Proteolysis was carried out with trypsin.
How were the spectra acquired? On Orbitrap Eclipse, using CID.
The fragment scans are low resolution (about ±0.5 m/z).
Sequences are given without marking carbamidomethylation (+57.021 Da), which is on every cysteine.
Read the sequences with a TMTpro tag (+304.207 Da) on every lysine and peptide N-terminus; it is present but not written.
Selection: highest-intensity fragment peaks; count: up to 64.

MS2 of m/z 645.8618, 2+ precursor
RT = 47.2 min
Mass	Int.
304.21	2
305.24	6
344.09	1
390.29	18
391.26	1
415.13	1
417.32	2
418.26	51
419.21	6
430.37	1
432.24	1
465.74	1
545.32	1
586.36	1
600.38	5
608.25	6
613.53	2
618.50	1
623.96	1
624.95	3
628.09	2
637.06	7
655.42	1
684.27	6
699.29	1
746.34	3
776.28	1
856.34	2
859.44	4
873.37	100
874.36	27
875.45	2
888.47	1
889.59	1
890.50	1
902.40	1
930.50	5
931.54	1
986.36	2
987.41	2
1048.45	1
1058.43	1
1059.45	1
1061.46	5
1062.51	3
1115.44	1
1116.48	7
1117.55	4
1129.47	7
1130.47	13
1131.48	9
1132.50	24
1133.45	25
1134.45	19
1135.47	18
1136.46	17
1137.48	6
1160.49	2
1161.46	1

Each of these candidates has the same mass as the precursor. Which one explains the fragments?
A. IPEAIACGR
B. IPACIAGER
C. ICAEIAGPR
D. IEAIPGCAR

(B)
b and y ions matched to peaks: 5 for A, 12 for B, 3 for C and 4 for D.

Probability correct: 0.99
Fragment matches:
- y2, 304.21
- a1, 390.29
- b1, 418.26
- b1 M+1, 419.21
- b4, 746.34
- b5, 859.44
- y8, 873.37
- y8 M+1, 874.36
- b6, 930.50
- b6 M+1, 931.54
- b8, 1116.48
- b8 M+1, 1117.55